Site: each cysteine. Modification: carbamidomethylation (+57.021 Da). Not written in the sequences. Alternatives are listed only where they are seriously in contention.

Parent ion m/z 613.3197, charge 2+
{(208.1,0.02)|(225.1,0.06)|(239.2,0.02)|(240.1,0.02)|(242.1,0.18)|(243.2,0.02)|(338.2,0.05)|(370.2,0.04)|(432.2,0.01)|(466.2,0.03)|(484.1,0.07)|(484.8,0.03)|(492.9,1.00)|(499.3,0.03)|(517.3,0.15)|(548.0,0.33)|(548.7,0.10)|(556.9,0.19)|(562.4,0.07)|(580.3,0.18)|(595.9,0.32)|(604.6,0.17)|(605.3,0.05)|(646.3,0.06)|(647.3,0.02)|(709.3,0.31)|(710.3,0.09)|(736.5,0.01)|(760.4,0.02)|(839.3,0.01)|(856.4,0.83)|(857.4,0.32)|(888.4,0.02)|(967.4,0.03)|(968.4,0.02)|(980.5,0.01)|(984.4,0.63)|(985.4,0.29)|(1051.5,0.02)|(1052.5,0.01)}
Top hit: IQKFENQYR
Confidence: secure, 99%
Modifications: none
Formula: C55H84N16O16
Monoisotopic mass: 1224.6251 Da
Precursor error: -0.2 ppm
Measured neutral mass: 1224.625 Da
Order not fixed by the main ion series: none
Assigned peaks: 225.1 [b(2)-NH3], 242.1 [b(2)], 338.2 [y(2)], 370.2 [b(3)], 466.2 [y(3)], 492.9 [y(7)++], 499.3 [b(4)-H2O], 517.3 [b(4)], 556.9 [y(8)++], 580.3 [y(4)], 604.6 [p-H2O++], 646.3 [b(5)], 647.3 [b(5) 13C], 709.3 [y(5)], 710.3 [y(5) 13C], 760.4 [b(6)], 856.4 [y(6)], 857.4 [y(6) 13C], 888.4 [b(7)], 967.4 [y(7)-NH3], 968.4 [y(7)-NH3 13C], 984.4 [y(7)], 985.4 [y(7) 13C], 1051.5 [b(8)], 1052.5 [b(8) 13C]

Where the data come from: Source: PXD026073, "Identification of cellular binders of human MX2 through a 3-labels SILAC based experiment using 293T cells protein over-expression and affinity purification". Taxonomy: Homo sapiens. SILAC-labelled 293T cells transfected with tagged constructs; streptavidin affinity purification; pooled samples on SDS-PAGE, in-gel trypsin digestion; nanoLC C18 reversed phase, Orbitrap Velos Pro, data-dependent Top20 CID. Digest: trypsin. Acquisition instrument: LTQ Orbitrap Velos. Fragment tolerance: 0.5 m/z.